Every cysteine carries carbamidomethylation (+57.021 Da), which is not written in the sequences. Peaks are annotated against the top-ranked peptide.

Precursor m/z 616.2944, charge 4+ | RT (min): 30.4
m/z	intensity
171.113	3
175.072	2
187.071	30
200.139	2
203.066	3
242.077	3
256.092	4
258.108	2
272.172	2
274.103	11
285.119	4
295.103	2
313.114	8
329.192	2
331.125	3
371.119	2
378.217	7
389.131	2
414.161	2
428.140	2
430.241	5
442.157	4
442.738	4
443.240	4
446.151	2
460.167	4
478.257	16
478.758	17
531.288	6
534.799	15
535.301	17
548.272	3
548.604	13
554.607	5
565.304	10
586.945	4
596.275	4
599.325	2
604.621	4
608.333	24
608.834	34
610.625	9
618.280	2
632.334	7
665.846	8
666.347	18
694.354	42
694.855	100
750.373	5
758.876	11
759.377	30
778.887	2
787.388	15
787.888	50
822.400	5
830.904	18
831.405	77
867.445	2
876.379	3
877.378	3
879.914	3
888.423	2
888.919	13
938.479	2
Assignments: 272.172 y2 +PR, 329.192 y3 +G, 378.217 y8^2, 442.738 y9^2 +E, 478.257 y10^2 +A, 534.799 y11^2 +L, 608.333 y12^2 +F, 665.846 y13^2 +D, 694.354 y14^2 +G, 758.876 y15^2 +E, 787.388 y16^2 +G, 830.904 y17^2 +S, 888.423 y18^2 +D, 867.445 y9-NH3, 938.479 y10-NH3, 599.325 y12-H2O^2, 256.092 internal ADS-H2O, 258.108 internal AEG, 274.103 internal ADS, 331.125 internal ADSG, 389.131 internal DSGE, 443.240 y9^2 M+1, 478.758 y10^2 M+1, 535.301 y11^2 M+1, 608.834 y12^2 M+1
Putative peptide: VGTAWTADSGEGDFLAEGGGVRGPR
Confidence in the match: very high
Monoisotopic mass: 2461.1622 Da; Precursor mass error: -5.6 ppm; Organism: Homo sapiens; Cleavage: one end was not made by the enzyme

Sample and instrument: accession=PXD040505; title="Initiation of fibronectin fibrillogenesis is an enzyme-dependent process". This one is from Homo sapiens. Proteins reduced with DTT, alkylated with iodoacetamide, trypsin digested in solution or in gel; C18 desalting; reverse-phase nanoLC on a Reprosil capillary; Q Exactive Plus or HF, positive mode, top 10 or top 18 HCD; MaxQuant or Andromeda search with lysine oxidation as a variable modification. The proteins had been digested by trypsin. Peptides were fragmented with HCD.